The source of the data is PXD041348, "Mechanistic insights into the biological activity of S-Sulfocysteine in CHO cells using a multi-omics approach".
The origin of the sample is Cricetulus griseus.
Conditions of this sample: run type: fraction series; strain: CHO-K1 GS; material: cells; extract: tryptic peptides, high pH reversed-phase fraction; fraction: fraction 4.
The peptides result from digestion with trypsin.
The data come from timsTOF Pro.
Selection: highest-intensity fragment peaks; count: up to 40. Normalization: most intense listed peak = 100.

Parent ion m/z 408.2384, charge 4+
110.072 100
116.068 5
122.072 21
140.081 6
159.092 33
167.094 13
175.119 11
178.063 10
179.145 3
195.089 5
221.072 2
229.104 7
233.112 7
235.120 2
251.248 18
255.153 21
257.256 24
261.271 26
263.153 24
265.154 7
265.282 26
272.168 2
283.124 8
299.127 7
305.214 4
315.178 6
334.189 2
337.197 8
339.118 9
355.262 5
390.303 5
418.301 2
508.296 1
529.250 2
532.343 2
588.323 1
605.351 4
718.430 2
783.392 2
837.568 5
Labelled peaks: y1 +R = 175.119, y2 +P = 272.168, y4 +VH = 508.296, y5 +P = 605.351, b1 +(+304.21)-L = 418.301, b2 +N = 532.343, b3 +W = 718.430, y5-NH3 = 588.323, a1 = 390.303, int(PVH) = 334.189, imm. H = 110.072, imm. W = 159.092, whole tag = 305.214
Shortlist:
1) (+304.21)-LNWGHIPVHPR, confident
Molecular formula: C70[13C]7H117N21[15N]2O16; Precursor error: +1.3 ppm; Residues the ladder does not order: G4-I6, V8-H9